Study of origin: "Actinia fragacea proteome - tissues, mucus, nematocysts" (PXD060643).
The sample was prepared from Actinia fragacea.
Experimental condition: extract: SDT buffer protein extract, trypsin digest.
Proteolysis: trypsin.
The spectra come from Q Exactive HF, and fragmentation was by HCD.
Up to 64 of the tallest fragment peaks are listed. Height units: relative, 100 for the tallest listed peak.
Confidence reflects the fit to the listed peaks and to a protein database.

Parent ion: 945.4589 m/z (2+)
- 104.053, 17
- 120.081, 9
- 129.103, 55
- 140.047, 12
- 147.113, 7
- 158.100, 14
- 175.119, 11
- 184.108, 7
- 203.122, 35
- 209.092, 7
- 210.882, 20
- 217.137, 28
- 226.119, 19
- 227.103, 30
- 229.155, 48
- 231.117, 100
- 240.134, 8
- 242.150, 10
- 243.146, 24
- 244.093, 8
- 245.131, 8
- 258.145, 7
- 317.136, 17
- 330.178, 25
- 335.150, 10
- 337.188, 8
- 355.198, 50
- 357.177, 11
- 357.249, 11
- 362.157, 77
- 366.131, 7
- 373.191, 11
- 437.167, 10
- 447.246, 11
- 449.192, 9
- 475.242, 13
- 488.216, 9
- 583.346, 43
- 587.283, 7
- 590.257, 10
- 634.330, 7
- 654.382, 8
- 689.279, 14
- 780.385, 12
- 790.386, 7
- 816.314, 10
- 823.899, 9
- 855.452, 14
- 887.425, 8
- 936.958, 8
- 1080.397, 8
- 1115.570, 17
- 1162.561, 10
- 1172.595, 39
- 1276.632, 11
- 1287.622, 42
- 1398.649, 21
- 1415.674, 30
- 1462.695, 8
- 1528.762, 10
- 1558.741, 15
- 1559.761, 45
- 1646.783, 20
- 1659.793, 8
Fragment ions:
229.155 → y2 +PL
357.249 → y3 +K
583.346 → y5 +PE
654.382 → y6 +A
855.452 → y8 +SN
1115.570 → y10 +PY
1172.595 → y11 +G
1287.622 → y12 +D
1415.674 → y13 +Q
1528.762 → y14 +I
1659.793 → y15 +M
231.117 → b2 +MV
362.157 → b3 +M
475.242 → b4 +I
1398.649 → y13-NH3
203.122 → a2
447.246 → a4
936.958 → p-NH3(2+)
209.092 → PE-H2O internal
217.137 → MI-CO internal
227.103 → PE internal
240.134 → EK-H2O internal
242.150 → IQ internal
244.093 → QD internal
245.131 → MI internal
258.145 → EK internal
337.188 → PEK-H2O internal
355.198 → PEK internal
357.177 → IQD internal
373.191 → MIQ internal
488.216 → MIQD internal
104.053 → imm. M
ID: MVMIQDGPYSNAPEKPL, probability 0.99
Elemental formula: C83H132N20O26S2
Precursor error: -1.6 ppm
Cleavages seen: 11 of 16
Measured neutral mass: 1888.903 Da
Residues the ladder does not order: M1-V2, P8-Y9, S10-N11, P13-E14, P16-L17